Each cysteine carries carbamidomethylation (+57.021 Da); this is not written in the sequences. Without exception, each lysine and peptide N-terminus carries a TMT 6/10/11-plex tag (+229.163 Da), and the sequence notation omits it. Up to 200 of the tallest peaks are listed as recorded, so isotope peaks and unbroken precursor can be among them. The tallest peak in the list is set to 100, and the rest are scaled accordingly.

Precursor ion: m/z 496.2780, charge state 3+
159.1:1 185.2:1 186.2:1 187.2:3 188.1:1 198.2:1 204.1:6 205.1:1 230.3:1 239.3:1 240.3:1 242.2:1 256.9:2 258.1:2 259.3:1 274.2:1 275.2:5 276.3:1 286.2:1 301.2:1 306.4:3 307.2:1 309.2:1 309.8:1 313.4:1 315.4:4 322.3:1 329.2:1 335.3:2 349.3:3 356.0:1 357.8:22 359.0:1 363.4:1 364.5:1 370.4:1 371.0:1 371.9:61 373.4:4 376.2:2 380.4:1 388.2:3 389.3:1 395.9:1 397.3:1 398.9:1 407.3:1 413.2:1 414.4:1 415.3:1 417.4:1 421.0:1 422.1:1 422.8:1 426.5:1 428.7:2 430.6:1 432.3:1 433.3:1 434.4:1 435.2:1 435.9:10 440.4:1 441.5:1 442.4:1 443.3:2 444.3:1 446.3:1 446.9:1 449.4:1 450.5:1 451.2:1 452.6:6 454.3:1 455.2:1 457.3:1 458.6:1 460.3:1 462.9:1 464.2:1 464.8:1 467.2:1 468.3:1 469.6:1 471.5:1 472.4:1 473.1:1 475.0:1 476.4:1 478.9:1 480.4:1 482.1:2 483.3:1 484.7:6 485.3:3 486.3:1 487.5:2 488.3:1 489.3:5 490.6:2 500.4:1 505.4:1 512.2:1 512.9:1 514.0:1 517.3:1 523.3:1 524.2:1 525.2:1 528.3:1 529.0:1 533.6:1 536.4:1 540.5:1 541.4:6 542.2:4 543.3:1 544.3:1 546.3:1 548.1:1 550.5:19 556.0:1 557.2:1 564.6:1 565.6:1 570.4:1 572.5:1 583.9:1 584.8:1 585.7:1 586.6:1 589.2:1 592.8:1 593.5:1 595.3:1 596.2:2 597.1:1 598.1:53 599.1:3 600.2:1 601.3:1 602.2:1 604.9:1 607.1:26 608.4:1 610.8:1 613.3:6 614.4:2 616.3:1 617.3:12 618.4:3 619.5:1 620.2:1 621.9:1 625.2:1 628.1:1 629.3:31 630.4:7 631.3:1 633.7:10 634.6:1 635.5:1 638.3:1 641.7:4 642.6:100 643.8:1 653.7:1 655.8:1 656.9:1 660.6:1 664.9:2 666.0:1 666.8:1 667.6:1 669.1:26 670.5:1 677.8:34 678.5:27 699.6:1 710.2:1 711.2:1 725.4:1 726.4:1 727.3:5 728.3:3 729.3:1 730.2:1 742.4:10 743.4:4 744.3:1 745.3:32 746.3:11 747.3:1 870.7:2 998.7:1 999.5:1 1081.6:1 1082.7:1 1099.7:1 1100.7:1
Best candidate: VNWIQQTIAAN
Confidence: very strong, 99%
Error: -1.4 ppm
Explained intensity: 69%
Source protein: Trypsin (P00761)
Location: 221-231
Taxon: Sus scrofa
Measured neutral mass: 1485.812 Da
Specificity: one end was not made by the enzyme
Stretches of unproven order: V1-W3
Annotated peaks:
- y(2), 204.1
- y(3)-NH3, 258.1
- y(3), 275.2
- b(4)^2, 371.9
- y(4), 388.2
- y(4) M+1, 389.3
- b(5)^2, 435.9
- y(5), 489.3
- b(7)-H2O^2, 541.4
- b(7)^2, 550.5
- b(8)-H2O^2, 598.1
- b(8)^2, 607.1
- y(6), 617.3
- y(6) M+1, 618.4
- b(3), 629.3
- b(3) M+1, 630.4
- b(9)^2, 642.6
- b(10)-H2O^2, 669.1
- b(10)^2, 677.8
- y(7)-H2O, 727.3
- b(4), 742.4
- b(4) M+1, 743.4
- y(7), 745.3
- y(7) M+1, 746.3

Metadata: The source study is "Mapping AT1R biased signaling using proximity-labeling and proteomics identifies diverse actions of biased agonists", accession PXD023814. The sample was taken from Homo sapiens. Recorded for this sample: material: cells (streptavidin-enriched proximity-labeled proteins); genotype: doxycycline-inducible AT1R-APEX overexpression; extract: biotin-streptavidin enrichment; method: TMT multiplexed labeling, Orbitrap. For digestion, trypsin was used. The fragmentation method was CID. Fragment masses are of low resolution, good to about 0.5 m/z.